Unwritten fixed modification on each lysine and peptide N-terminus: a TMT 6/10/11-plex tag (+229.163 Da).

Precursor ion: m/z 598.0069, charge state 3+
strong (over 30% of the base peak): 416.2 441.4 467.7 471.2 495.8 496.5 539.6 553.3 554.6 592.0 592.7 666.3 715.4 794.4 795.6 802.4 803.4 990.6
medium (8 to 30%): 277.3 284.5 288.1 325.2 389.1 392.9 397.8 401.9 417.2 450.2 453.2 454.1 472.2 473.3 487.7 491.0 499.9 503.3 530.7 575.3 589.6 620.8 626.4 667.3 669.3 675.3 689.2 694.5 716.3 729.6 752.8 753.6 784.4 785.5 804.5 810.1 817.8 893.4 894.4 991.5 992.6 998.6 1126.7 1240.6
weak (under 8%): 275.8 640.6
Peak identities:
b4-H2O 2+	275.8
y4 2+	277.3
y2	288.1
y6 2+	397.8
y3	416.2
y3 13C	417.2
y11 3+ or b7-H2O 2+	441.4
b7 2+	450.2
b3-H2O	453.2
b3	471.2
b3 13C	472.2
y8 2+	495.8
b8 2+	499.9
y9 2+	539.6
y4	553.3
prec-H2O 3+	592.0
b10 2+	620.8
y5	666.3
y5 13C	667.3
b5	715.4
b5 13C	716.3
b12 2+	752.8
y13 2+	753.6
b6-H2O	784.4
b6-H2O 13C	785.5
y6	794.4
b6	802.4
y7	893.4
y7 13C	894.4
y8	990.6
y8 13C	991.5
b8	998.6
b9	1126.7
Rank 1: GPSPFSPVQLHQLR (99%)
Mass error: -0.3 ppm
Cleavages seen: 10 of 13
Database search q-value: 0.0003
Source protein: SWI/SNF-related matrix-associated actin-dependent regulator of chromatin subfamily A member 2 (SMARCA2, P51531)
Location: 170-183
Species: Homo sapiens
Measured neutral mass: 1790.999 Da
Order not fixed by the main ion series: P2-S3, P4-F5, L13-R14

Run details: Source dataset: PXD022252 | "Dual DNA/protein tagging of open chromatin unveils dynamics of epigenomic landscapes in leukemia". Species: Homo sapiens. Recorded for this sample: material: nuclear lysate; extract: streptavidin enrichment of biotin-tagged chromatin proteins. The proteins had been digested by trypsin. Spectra from LTQ Orbitrap, fragmentation method CID. Fragment tolerance: 0.5 m/z.